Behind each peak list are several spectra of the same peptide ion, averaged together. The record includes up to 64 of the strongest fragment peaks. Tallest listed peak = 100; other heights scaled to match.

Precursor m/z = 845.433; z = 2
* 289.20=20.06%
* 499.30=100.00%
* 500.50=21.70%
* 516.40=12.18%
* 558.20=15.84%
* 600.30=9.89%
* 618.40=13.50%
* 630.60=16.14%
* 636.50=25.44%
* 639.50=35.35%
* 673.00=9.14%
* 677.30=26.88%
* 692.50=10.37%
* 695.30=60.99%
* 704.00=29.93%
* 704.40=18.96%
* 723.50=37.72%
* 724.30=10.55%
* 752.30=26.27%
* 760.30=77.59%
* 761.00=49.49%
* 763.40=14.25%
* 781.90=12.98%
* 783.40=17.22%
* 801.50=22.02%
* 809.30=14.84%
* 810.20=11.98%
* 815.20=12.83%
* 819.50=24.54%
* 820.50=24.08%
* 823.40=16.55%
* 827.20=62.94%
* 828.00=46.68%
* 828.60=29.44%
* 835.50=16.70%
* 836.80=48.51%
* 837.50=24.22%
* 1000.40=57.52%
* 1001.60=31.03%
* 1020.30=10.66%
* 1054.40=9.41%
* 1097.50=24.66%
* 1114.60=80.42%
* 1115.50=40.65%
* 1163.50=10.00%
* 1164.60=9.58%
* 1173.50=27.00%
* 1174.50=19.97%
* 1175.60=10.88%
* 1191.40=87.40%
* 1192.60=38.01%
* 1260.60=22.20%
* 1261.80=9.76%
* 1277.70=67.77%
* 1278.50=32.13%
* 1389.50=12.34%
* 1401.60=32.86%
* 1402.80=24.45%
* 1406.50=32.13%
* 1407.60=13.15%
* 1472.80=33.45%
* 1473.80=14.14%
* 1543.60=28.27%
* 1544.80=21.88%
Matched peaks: [(289.20, "y3 +AAK"), (499.30, "y5 +PI"), (636.50, "y6 +H"), (723.50, "y7 +S"), (837.50, "y8 +N"), (1000.40, "y9 +Y"), (1114.60, "y10 +N"), (1277.70, "y11 +Y"), (639.50, "y11++"), (1406.50, "y12 +E"), (704.00, "y12++"), (760.30, "y13++ +I"), (1054.40, "b9"), (1191.40, "b10 +H"), (1401.60, "b12 +PI"), (1472.80, "b13 +A"), (1543.60, "b14 +A"), (618.40, "y6-H2O"), (819.50, "y8-H2O"), (1097.50, "y10-NH3"), (1389.50, "y12-NH3"), (558.20, "b5-H2O"), (835.50, "b7-H2O"), (1173.50, "b10-H2O"), (1163.50, "a10"), (1260.60, "y11-NH3 or a11"), (836.80, "parent-H2O++"), (1001.60, "y9 M+1"), (1115.50, "y10 M+1"), (1192.60, "b10 M+1"), (1278.50, "y11 M+1"), (1407.60, "y12 M+1"), (1473.80, "b13 M+1")]
Proposed peptide: AVIEYNYNSHPIAAK (99%)
Elemental formula: C77H116N20O23
Cleavages seen: 12 of 14
Protein match: Cytochrome c oxidase subunit 2 (cox2, P21534)
Position in protein: 55-69
Organism: Schizosaccharomyces pombe
Stretches of unproven order: A1-V2, P11-I12

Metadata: Organism: Schizosaccharomyces pombe. Fragment ions were generated by CID. Fragment tolerance: 0.5 m/z.